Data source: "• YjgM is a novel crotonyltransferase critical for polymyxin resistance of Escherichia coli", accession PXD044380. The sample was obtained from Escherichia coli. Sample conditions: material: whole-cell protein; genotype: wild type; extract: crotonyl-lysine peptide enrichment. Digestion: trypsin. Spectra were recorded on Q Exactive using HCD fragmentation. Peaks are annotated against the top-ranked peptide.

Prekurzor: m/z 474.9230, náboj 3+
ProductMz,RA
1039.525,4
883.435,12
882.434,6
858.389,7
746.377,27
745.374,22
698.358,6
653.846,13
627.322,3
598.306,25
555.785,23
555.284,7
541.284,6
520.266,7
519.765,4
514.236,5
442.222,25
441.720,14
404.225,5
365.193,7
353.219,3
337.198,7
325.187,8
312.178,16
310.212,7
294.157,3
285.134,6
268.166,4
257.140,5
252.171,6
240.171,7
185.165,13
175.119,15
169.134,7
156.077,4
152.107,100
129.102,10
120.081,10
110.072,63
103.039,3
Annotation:
* 110.072 = imm(H)
* 175.119 = y1+
* 185.165 = a2+
* 252.171 = b3-H2O+
* 312.178 = y2+
* 353.219 = int(GVK(+68.03))
* 514.236 = y4+
* 541.284 = int(K(+68.03)C(+57.02)AI)
* 627.322 = y5+
* 698.358 = y6+
* 858.389 = y7+
Match: VIGVK(+68.03)C(+57.02)AISDHR - 0.99
Modifications: crotonylation on K5 and carbamidomethylation on C6 | Chemical formula: C61H103N19O18S | Calculated mass: 1421.7449 Da | Precursor error: +1.6 ppm | Explained intensity: 27% | From protein: Isoaspartyl dipeptidase (iadA, P39377) | Species: Escherichia coli | Observed mass: 1421.747 Da | Residues the ladder does not order: V1-K5, S9-D10